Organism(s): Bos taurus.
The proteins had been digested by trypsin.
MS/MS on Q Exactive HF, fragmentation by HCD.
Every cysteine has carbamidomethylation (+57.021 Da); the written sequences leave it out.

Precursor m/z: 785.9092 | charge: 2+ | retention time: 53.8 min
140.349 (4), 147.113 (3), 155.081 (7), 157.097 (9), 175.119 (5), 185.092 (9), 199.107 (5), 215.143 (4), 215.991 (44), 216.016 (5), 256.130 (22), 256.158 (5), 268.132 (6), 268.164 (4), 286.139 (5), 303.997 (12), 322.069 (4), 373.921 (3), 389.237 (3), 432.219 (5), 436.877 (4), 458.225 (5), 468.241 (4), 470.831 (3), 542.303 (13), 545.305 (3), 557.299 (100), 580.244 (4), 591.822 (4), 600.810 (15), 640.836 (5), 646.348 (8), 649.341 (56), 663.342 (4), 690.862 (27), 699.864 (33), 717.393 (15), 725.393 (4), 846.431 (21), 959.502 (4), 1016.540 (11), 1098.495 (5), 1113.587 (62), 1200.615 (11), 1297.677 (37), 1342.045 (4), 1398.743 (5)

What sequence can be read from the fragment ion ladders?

The precursor has m/z 785.9092 and charge 2+, which gives a neutral mass of 1569.804 Da.

The y ladder begins at 19.018 (water plus a proton) and is read from the C-terminus:
y1 175.119: +156.101 = R
y3 432.219: +257.100 = a gap that could be A + W, or C(+57.02) + P, or E + Q
y4 545.305: +113.086 = L/I
y5 646.348: +101.043 = T
y6 717.393: +71.045 = A
y7 846.431: +129.038 = E
y8 959.502: +113.071 = L/I
y9 1016.540: +57.038 = G
y10 1113.587: +97.047 = P
y11 1200.615: +87.028 = S
y12 1297.677: +97.062 = P
y13 1398.743: +101.066 = T
Remainder from the last y ion to MH+: 172.07 = a gap that could be A + T, or D + G

Take a proton (1.007) as the start and read the b series from the N-terminus:
b 458.225: +457.218 = an open gap
b 725.393: +267.168 = an open gap

Result: (172.07 Da)TPSPGLEATL(257.100 Da)R, incomplete where a mass is shown. Each L may be isoleucine.

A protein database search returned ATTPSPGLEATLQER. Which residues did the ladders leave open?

AT accounts for the 172.07 gap (calc. 172.085).
QE accounts for the 257.100 gap (calc. 257.101).
Whole peptide: calculated 1569.800 Da, measured 1569.804.

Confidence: 0.99
Labelled peaks: y10^2+ (557.299) | y10 (1113.587) | y12^2+ (649.341) | y12 (1297.677) | y13^2+ (699.864) | y13-H2O^2+ (690.862) | b3-H2O (256.130) | y7 (846.431) | y6 (717.393) | y11^2+ (600.810) | y9 (1016.540) | y11 (1200.615) | internal PS (185.092) | internal PS-CO (157.097) | y5 (646.348) | b2-H2O (155.081) | y1 (175.119) | b5 (458.225) | internal TP (199.107) | y3 (432.219) | internal TPS (286.139) | y13 (1398.743) | y12-NH3^2+ (640.836) | internal PGLEA (468.241) | internal PGL (268.164) | y8 (959.502) | b8 (725.393) | y4 (545.305)